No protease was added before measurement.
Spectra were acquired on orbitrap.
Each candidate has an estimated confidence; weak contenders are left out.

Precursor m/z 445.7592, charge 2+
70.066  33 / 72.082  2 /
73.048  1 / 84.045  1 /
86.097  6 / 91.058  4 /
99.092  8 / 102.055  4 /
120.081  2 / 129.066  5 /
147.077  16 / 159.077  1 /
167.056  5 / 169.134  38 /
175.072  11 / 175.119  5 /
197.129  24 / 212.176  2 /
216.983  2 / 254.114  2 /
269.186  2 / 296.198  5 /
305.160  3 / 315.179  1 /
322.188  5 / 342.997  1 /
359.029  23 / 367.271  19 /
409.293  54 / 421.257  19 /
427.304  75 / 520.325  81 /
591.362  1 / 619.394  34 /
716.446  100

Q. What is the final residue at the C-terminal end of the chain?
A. R (arginine).

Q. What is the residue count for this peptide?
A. A total of 8 residues.

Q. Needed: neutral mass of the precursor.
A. 889.504 Da, the result of (m/z minus 1.00728) times 2.

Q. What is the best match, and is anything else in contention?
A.
  SSPVVVFR - 99%

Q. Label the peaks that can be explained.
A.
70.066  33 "imm(P)" / 72.082  2 "imm(V)" /
73.048  1 "unassigned" / 84.045  1 "unassigned" /
86.097  6 "unassigned" / 91.058  4 "unassigned" /
99.092  8 "unassigned" / 102.055  4 "unassigned" /
120.081  2 "imm(F)" / 129.066  5 "unassigned" /
147.077  16 "a2" / 159.077  1 "unassigned" /
167.056  5 "unassigned" / 169.134  38 "internal PV-CO" /
175.072  11 "b2" / 175.119  5 "y1" /
197.129  24 "internal PV" / 212.176  2 "unassigned" /
216.983  2 "unassigned" / 254.114  2 "b3-H2O" /
269.186  2 "unassigned" / 296.198  5 "internal PVV" /
305.160  3 "y2-NH3" / 315.179  1 "unassigned" /
322.188  5 "y2" / 342.997  1 "unassigned" /
359.029  23 "unassigned" / 367.271  19 "unassigned" /
409.293  54 "unassigned" / 421.257  19 "y3" /
427.304  75 "unassigned" / 520.325  81 "y4" /
591.362  1 "unassigned" / 619.394  34 "y5" /
716.446  100 "y6"

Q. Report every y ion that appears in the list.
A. y1, y2, y3, y4, y5 and y6.

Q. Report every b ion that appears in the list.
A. b2.

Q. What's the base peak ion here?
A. m/z 716.446 is y6: the last 6 residues (PVVVFR), charge 1+.